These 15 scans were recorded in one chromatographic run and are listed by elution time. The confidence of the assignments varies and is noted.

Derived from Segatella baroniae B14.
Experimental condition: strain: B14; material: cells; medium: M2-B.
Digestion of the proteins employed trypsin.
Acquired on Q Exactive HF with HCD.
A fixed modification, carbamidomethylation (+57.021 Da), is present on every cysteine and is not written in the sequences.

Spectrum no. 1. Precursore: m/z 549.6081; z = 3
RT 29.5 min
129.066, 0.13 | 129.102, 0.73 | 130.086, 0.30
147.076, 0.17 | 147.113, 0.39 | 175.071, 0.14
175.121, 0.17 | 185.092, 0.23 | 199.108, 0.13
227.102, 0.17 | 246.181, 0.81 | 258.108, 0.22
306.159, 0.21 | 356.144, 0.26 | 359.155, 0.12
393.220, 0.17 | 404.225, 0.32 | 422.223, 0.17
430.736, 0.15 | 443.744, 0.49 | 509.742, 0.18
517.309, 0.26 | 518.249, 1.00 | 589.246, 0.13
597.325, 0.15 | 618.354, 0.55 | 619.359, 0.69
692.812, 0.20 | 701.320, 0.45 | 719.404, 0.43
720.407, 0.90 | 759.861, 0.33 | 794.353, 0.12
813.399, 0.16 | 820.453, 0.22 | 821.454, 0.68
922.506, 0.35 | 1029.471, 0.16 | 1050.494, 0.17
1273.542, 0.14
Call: KPEEITDSEKEDVK
P(correct): 90%
Lower-ranked matches: -
Modifications: none | Backbone bonds with an ion: 6 of 13 | Measured neutral mass: 1645.802 Da
What each peak is:
m/z 147.113: y1
m/z 246.181: y2
m/z 1050.494: y9
m/z 759.861: y13²⁺
m/z 597.325: b5
m/z 813.399: b7
m/z 1029.471: b9
m/z 701.320: b12²⁺
m/z 129.102: y1-H2O
m/z 130.086: y1-NH3
m/z 692.812: b12-NH3²⁺
m/z 356.144: internal PEE

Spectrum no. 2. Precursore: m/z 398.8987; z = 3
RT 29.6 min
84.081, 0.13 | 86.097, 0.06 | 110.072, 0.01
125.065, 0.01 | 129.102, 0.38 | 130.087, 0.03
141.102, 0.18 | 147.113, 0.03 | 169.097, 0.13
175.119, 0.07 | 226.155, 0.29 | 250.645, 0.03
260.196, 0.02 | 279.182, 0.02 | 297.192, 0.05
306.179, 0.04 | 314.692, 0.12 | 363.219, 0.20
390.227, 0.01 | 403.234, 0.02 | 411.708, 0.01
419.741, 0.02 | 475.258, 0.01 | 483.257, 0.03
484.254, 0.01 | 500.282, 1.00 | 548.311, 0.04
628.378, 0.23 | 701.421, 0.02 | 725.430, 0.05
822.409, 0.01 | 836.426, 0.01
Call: VKEHAEQILK
P(correct): 90%
Lower-ranked matches: -
Modifications: none | Backbone bonds with an ion: 6 of 9 | Measured neutral mass: 1193.674 Da
What each peak is:
m/z 147.113: y1
m/z 260.196: y2
m/z 701.421: y6
m/z 419.741: y7²⁺
m/z 548.311: y9²⁺
m/z 822.409: b7
m/z 411.708: b7²⁺
m/z 129.102: y1-H2O
m/z 130.087: y1-NH3
m/z 475.258: y8-H2O²⁺
m/z 84.081: immonium K-NH3
m/z 86.097: immonium L/I
m/z 110.072: immonium H

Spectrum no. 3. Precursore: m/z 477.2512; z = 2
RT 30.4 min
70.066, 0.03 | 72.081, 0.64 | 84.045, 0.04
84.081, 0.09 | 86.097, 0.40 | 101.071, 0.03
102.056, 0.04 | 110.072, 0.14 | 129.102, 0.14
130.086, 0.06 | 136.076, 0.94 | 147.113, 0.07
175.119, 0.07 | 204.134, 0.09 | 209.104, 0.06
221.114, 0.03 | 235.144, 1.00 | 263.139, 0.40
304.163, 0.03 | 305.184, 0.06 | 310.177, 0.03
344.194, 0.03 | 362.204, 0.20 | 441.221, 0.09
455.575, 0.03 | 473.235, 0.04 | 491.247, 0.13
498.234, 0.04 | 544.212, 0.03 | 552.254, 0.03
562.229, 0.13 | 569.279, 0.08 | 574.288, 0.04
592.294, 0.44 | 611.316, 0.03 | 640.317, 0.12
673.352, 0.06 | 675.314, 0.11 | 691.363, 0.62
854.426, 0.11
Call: VYVTEGTGK
P(correct): 99%
Lower-ranked matches: -
Modifications: none | Backbone bonds with an ion: 8 of 8 | Measured neutral mass: 952.488 Da
What each peak is:
m/z 147.113: y1
m/z 204.134: y2
m/z 305.184: y3
m/z 491.247: y5
m/z 691.363: y7
m/z 854.426: y8
m/z 263.139: b2
m/z 362.204: b3
m/z 592.294: b5
m/z 129.102: y1-H2O
m/z 130.086: y1-NH3
m/z 473.235: y5-H2O
m/z 673.352: y7-H2O
m/z 344.194: b3-H2O
m/z 574.288: b5-H2O
m/z 235.144: a2
m/z 72.081: immonium V
m/z 84.045: immonium E-H2O
m/z 84.081: immonium K-NH3
m/z 102.056: immonium E
m/z 136.076: immonium Y
Likely co-fragmented peptide: M[+15.9949]REEILAQHER [z=3] - y1 175.119, y2 304.163, y3 441.221, b4 562.229, y4 569.279, y5 640.317, b5 675.314

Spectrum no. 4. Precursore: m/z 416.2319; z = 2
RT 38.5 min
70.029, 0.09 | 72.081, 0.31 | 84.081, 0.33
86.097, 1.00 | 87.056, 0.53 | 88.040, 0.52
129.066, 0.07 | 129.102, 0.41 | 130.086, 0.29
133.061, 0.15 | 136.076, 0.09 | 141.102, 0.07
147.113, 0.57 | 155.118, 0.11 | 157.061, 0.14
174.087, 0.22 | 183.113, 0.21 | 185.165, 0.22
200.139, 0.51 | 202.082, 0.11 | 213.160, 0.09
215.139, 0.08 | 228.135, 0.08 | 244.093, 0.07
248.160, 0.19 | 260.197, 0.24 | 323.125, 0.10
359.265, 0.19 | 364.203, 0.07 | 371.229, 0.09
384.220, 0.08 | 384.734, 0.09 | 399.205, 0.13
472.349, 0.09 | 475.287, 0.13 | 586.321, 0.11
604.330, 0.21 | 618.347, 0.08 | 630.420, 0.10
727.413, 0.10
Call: NLEAEKK
P(correct): 35%
Lower-ranked matches: NLENLTK (25%)
Measured neutral mass: 830.449 Da
What each peak is, assuming the first:
m/z 147.113: y1
m/z 475.287: y4
m/z 604.330: y5
m/z 228.135: b2
m/z 129.102: y1-H2O
m/z 130.086: y1-NH3
m/z 586.321: y5-H2O
m/z 87.056: a1
m/z 200.139: a2
m/z 84.081: immonium K-NH3
m/z 86.097: immonium L/I

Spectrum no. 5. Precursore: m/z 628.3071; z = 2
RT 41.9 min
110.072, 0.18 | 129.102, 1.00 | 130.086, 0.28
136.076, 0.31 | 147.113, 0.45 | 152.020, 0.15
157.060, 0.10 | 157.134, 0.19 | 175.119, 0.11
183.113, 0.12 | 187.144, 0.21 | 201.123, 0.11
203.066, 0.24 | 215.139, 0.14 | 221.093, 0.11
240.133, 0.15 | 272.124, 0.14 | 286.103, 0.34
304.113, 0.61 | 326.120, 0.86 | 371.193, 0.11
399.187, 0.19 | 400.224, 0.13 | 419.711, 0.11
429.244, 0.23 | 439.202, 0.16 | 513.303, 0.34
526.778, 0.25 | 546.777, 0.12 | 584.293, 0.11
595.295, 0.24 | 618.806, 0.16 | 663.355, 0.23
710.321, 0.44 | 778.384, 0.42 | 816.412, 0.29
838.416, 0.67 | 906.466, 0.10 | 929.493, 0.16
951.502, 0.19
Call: YGEKDFINNR
P(correct): 90%
Lower-ranked matches: -
Modifications: none | Backbone bonds with an ion: 6 of 9 | Measured neutral mass: 1254.600 Da
What each peak is:
m/z 175.119: y1
m/z 663.355: y5
m/z 778.384: y6
m/z 906.466: y7
m/z 546.777: y9²⁺
m/z 221.093: b2
m/z 136.076: immonium Y

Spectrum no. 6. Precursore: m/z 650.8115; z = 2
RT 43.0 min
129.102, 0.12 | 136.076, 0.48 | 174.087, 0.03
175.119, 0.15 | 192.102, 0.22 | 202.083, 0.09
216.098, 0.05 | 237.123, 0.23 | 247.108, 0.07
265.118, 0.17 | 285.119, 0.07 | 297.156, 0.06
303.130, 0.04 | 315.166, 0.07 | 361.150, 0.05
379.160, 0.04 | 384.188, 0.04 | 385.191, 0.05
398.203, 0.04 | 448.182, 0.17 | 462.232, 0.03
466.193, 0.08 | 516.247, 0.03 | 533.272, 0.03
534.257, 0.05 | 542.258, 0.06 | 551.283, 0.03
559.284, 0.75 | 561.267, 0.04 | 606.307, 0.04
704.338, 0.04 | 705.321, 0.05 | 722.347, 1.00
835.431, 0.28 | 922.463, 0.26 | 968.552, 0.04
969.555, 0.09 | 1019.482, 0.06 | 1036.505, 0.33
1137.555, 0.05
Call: YTNSIYPASER
P(correct): 99%
Lower-ranked matches: -
Modifications: none | Backbone bonds with an ion: 8 of 10 | Measured neutral mass: 1299.608 Da
What each peak is:
m/z 175.119: y1
m/z 462.232: y4
m/z 559.284: y5
m/z 722.347: y6
m/z 835.431: y7
m/z 922.463: y8
m/z 1036.505: y9
m/z 1137.555: y10
m/z 265.118: b2
m/z 379.160: b3
m/z 466.193: b4
m/z 542.258: y5-NH3
m/z 704.338: y6-H2O
m/z 705.321: y6-NH3
m/z 1019.482: y9-NH3
m/z 247.108: b2-H2O
m/z 361.150: b3-H2O
m/z 448.182: b4-H2O
m/z 561.267: b5-H2O
m/z 237.123: a2
m/z 174.087: internal NS-CO
m/z 202.083: internal NS
m/z 216.098: internal TN
m/z 285.119: internal TNS-H2O
m/z 297.156: internal NSI-H2O
m/z 303.130: internal TNS
m/z 315.166: internal NSI
m/z 136.076: immonium Y

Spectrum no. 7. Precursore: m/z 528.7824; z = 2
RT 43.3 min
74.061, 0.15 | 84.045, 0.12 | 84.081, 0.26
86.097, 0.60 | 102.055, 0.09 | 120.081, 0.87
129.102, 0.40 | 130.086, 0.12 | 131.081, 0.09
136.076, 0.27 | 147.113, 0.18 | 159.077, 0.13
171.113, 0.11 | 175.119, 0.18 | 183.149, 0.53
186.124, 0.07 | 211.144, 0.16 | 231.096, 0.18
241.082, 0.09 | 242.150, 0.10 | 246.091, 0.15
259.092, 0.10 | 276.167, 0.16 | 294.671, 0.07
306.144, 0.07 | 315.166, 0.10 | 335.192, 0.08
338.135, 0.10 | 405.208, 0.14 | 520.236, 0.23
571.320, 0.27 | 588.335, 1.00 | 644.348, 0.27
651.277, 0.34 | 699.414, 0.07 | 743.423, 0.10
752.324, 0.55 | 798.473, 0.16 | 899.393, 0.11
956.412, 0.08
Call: EEPIPGVTSK
P(correct): 90%
Lower-ranked matches: -
Modifications: none | Backbone bonds with an ion: 4 of 9 | Measured neutral mass: 1055.550 Da
What each peak is:
m/z 147.113: y1
m/z 335.192: y3
m/z 588.335: y6
m/z 294.671: y6²⁺
m/z 798.473: y8
m/z 259.092: b2
m/z 129.102: y1-H2O
m/z 130.086: y1-NH3
m/z 241.082: b2-H2O
m/z 338.135: b3-H2O
m/z 102.055: a1
m/z 231.096: a2
m/z 74.061: immonium T
m/z 84.045: immonium E-H2O
m/z 84.081: immonium K-NH3
m/z 86.097: immonium L/I

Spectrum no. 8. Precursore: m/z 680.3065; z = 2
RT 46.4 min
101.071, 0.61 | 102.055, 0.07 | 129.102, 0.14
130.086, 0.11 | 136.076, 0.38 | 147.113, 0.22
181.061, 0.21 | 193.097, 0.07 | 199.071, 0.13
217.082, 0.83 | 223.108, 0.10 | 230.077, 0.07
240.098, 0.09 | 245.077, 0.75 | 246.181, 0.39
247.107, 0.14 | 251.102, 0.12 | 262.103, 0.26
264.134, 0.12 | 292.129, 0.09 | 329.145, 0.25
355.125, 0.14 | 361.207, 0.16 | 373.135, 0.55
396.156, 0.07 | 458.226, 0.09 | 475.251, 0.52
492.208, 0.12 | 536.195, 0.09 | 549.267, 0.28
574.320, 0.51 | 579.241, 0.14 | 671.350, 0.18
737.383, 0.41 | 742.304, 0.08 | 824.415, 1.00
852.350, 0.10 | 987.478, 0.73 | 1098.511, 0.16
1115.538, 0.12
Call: DEQYSYVNDVK
P(correct): 99%
Lower-ranked matches: -
Modifications: none | Backbone bonds with an ion: 9 of 10 | Measured neutral mass: 1358.598 Da
What each peak is:
m/z 147.113: y1
m/z 246.181: y2
m/z 361.207: y3
m/z 475.251: y4
m/z 574.320: y5
m/z 737.383: y6
m/z 824.415: y7
m/z 987.478: y8
m/z 1115.538: y9
m/z 245.077: b2
m/z 373.135: b3
m/z 536.195: b4
m/z 129.102: y1-H2O
m/z 130.086: y1-NH3
m/z 458.226: y4-NH3
m/z 1098.511: y9-NH3
m/z 549.267: y9-H2O²⁺
m/z 355.125: b3-H2O
m/z 217.082: a2
m/z 223.108: internal YS-CO
m/z 230.077: internal ND
m/z 251.102: internal YS
m/z 264.134: internal QY-CO
m/z 292.129: internal QY
m/z 329.145: internal VND
m/z 492.208: internal YVND
m/z 101.071: immonium Q
m/z 102.055: immonium E
m/z 136.076: immonium Y

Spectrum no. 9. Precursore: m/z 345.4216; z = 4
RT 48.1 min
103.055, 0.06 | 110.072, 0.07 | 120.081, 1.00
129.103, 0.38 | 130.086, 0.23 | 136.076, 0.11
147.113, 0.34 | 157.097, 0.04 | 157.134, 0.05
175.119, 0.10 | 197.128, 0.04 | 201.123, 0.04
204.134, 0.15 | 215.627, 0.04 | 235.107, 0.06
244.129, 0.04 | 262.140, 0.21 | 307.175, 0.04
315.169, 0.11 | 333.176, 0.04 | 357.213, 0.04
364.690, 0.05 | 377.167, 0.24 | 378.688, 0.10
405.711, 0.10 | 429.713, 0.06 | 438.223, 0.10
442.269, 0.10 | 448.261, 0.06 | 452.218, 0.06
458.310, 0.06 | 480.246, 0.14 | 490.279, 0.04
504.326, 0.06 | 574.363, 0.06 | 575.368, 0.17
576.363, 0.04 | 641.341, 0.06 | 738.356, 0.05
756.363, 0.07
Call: FDHKIDFVDDK
P(correct): 99%
Lower-ranked matches: -
Modifications: none | Backbone bonds with an ion: 6 of 10 | Measured neutral mass: 1377.657 Da
What each peak is:
m/z 147.113: y1
m/z 262.140: y2
m/z 377.167: y3
m/z 641.341: b5
m/z 756.363: b6
m/z 378.688: b6²⁺
m/z 452.218: b7²⁺
m/z 129.103: y1-H2O
m/z 130.086: y1-NH3
m/z 244.129: y2-H2O
m/z 738.356: b6-H2O
m/z 235.107: a2
m/z 357.213: internal KID
m/z 110.072: immonium H
m/z 120.081: immonium F

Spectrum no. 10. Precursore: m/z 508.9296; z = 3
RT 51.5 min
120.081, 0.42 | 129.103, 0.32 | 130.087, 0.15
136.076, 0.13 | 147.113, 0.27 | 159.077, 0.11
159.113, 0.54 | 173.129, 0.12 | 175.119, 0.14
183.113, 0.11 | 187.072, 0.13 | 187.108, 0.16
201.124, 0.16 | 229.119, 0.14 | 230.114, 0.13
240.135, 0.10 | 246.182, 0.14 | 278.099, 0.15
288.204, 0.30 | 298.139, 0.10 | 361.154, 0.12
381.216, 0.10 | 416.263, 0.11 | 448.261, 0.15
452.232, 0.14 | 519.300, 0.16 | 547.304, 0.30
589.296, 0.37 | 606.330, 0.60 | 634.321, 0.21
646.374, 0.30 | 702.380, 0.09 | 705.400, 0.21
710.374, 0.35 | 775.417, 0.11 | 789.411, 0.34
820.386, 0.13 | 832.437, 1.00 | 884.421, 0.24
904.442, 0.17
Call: EKGAFTGEVSAAMVK
P(correct): 99%
Lower-ranked matches: -
Modifications: none | Backbone bonds with an ion: 7 of 14 | Measured neutral mass: 1523.767 Da
What each peak is:
m/z 147.113: y1
m/z 246.182: y2
m/z 448.261: y4
m/z 519.300: y5
m/z 606.330: y6
m/z 705.400: y7
m/z 634.321: b6
m/z 820.386: b8
m/z 129.103: y1-H2O
m/z 130.087: y1-NH3
m/z 240.135: b2-H2O
m/z 298.139: b3-NH3
m/z 230.114: internal SAA
m/z 361.154: internal SAAM
m/z 120.081: immonium F

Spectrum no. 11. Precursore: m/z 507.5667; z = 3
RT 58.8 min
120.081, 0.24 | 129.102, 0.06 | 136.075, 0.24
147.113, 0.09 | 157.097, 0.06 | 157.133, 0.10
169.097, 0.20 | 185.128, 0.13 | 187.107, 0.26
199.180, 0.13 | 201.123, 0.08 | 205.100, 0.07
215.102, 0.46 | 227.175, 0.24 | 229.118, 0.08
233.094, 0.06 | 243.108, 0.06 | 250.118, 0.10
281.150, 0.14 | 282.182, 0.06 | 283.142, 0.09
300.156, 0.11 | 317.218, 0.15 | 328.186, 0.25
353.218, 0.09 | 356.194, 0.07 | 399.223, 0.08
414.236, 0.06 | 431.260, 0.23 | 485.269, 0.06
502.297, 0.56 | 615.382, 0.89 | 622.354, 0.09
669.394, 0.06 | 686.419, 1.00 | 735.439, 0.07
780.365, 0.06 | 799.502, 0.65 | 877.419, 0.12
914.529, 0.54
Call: FYTMTPYDAHFK
P(correct): 90%
Lower-ranked matches: -
Modifications: none | Backbone bonds with an ion: 3 of 11 | Measured neutral mass: 1519.678 Da
What each peak is:
m/z 147.113: y1
m/z 780.365: y6
m/z 877.419: y7
m/z 129.102: y1-H2O
m/z 300.156: y5-H2O²⁺
m/z 283.142: a2
m/z 120.081: immonium F
m/z 136.075: immonium Y
Likely co-fragmented peptide: VDLALANGLK [z=2] - b2 215.102, y3 317.218, b3 328.186, b4 399.223, y4 431.260, y5 502.297, y6 615.382, y7 686.419, y8 799.502, y9 914.529

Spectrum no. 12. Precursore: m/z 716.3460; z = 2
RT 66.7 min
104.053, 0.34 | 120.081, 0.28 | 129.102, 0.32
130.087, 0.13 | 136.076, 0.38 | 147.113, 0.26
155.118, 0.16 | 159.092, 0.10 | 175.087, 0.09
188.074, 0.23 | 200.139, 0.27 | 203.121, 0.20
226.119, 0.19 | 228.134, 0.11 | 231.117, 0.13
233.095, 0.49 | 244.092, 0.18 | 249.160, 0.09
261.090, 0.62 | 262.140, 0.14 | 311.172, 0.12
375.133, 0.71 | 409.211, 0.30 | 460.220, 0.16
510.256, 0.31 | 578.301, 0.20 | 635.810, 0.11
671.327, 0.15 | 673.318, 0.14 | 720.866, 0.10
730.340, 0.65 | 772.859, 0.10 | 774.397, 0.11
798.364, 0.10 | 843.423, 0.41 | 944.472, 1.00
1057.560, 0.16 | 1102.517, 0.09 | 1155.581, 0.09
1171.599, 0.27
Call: MENITLGYTFDK
P(correct): 99%
Lower-ranked matches: -
Modifications: none | Backbone bonds with an ion: 10 of 11 | Measured neutral mass: 1430.677 Da
What each peak is:
m/z 147.113: y1
m/z 262.140: y2
m/z 409.211: y3
m/z 510.256: y4
m/z 673.318: y5
m/z 730.340: y6
m/z 843.423: y7
m/z 944.472: y8
m/z 1057.560: y9
m/z 1171.599: y10
m/z 261.090: b2
m/z 375.133: b3
m/z 129.102: y1-H2O
m/z 130.087: y1-NH3
m/z 233.095: a2
m/z 200.139: internal NI-CO
m/z 228.134: internal NI
m/z 244.092: internal EN
m/z 104.053: immonium M
m/z 120.081: immonium F
m/z 136.076: immonium Y

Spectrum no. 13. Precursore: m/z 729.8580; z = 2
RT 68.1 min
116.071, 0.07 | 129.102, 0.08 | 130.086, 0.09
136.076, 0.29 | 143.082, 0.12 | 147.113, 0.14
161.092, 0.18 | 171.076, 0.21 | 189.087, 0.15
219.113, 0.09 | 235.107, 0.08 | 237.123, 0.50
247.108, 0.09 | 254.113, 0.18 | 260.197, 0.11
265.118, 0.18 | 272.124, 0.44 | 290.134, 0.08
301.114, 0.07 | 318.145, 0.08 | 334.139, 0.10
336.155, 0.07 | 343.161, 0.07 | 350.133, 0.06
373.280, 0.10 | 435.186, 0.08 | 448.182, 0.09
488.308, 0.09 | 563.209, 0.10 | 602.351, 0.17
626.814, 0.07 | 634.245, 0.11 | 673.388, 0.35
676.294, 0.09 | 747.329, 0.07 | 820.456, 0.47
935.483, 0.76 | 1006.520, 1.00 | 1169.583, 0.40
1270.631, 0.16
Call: TSTYADFANDIIK
P(correct): 99%
Lower-ranked matches: -
Modifications: none | Backbone bonds with an ion: 11 of 12 | Measured neutral mass: 1457.701 Da
What each peak is:
m/z 147.113: y1
m/z 260.197: y2
m/z 373.280: y3
m/z 488.308: y4
m/z 602.351: y5
m/z 673.388: y6
m/z 820.456: y7
m/z 935.483: y8
m/z 1006.520: y9
m/z 1169.583: y10
m/z 1270.631: y11
m/z 189.087: b2
m/z 290.134: b3
m/z 129.102: y1-H2O
m/z 130.086: y1-NH3
m/z 626.814: y11-H2O²⁺
m/z 171.076: b2-H2O
m/z 272.124: b3-H2O
m/z 435.186: b4-H2O
m/z 161.092: a2
m/z 219.113: internal FA
m/z 235.107: internal YA
m/z 237.123: internal TY-CO
m/z 247.108: internal TY-H2O
m/z 265.118: internal TY
m/z 301.114: internal AND
m/z 318.145: internal TYA-H2O
m/z 334.139: internal ADF
m/z 336.155: internal TYA
m/z 343.161: internal NDI
m/z 350.133: internal YAD
m/z 448.182: internal DFAN
m/z 136.076: immonium Y

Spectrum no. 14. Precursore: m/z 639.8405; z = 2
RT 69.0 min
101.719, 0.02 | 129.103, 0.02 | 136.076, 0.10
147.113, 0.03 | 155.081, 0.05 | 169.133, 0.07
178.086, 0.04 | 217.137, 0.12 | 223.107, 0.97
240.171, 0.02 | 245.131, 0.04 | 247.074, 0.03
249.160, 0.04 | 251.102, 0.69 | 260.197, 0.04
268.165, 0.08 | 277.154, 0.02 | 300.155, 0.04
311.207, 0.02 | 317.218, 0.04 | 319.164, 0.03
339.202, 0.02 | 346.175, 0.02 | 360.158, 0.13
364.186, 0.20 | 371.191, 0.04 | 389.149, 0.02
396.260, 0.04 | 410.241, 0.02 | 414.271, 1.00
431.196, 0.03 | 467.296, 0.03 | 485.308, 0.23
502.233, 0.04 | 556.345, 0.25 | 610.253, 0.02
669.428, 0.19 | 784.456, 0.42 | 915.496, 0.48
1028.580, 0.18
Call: SYIMDIAAPGLK
P(correct): 99%
Lower-ranked matches: -
Modifications: none | Backbone bonds with an ion: 10 of 11 | Measured neutral mass: 1277.666 Da
What each peak is:
m/z 147.113: y1
m/z 260.197: y2
m/z 317.218: y3
m/z 414.271: y4
m/z 485.308: y5
m/z 556.345: y6
m/z 669.428: y7
m/z 784.456: y8
m/z 915.496: y9
m/z 1028.580: y10
m/z 251.102: b2
m/z 364.186: b3
m/z 610.253: b5
m/z 129.103: y1-H2O
m/z 396.260: y4-H2O
m/z 346.175: b3-H2O
m/z 223.107: a2
m/z 155.081: internal PG
m/z 217.137: internal IM-CO
m/z 245.131: internal IM
m/z 247.074: internal MD
m/z 249.160: internal YI-CO
m/z 268.165: internal PGL
m/z 277.154: internal YI
m/z 300.155: internal DIA
m/z 339.202: internal APGL
m/z 360.158: internal IMD
m/z 371.191: internal DIAA
m/z 431.196: internal MDIA
m/z 136.076: immonium Y

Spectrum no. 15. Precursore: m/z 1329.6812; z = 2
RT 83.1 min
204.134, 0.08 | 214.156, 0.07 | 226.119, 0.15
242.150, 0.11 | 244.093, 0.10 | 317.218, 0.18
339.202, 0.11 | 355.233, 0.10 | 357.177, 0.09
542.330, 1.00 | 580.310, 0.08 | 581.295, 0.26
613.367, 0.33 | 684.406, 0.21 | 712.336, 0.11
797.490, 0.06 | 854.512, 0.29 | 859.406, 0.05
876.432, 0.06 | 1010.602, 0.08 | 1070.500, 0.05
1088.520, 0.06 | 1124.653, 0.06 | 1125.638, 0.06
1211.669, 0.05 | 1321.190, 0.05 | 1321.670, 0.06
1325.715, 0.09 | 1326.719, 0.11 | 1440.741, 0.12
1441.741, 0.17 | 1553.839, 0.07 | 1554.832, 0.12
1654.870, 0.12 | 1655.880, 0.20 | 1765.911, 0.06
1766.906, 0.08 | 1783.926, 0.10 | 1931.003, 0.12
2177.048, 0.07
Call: QLIQDMFQTLDNSNGVGLAAPQIGK
P(correct): 99%
Lower-ranked matches: -
Modifications: none | Backbone bonds with an ion: 17 of 24 | Measured neutral mass: 2657.348 Da
What each peak is:
m/z 204.134: y2
m/z 317.218: y3
m/z 542.330: y5
m/z 613.367: y6
m/z 684.406: y7
m/z 797.490: y8
m/z 854.512: y9
m/z 1010.602: y11
m/z 1124.653: y12
m/z 1211.669: y13
m/z 1325.715: y14
m/z 1440.741: y15
m/z 1553.839: y16
m/z 1654.870: y17
m/z 242.150: b2
m/z 355.233: b3
m/z 876.432: b7
m/z 1765.911: y18-NH3
m/z 580.310: b5-H2O
m/z 581.295: b5-NH3
m/z 712.336: b6-NH3
m/z 859.406: b7-NH3
m/z 214.156: a2
m/z 226.119: internal PQ
m/z 244.093: internal QD
m/z 339.202: internal PQI
m/z 357.177: internal IQD
m/z 1326.719: y14 isotope
m/z 1441.741: y15 isotope
m/z 1554.832: y16 isotope
m/z 1655.880: y17 isotope
m/z 1766.906: y18-NH3 isotope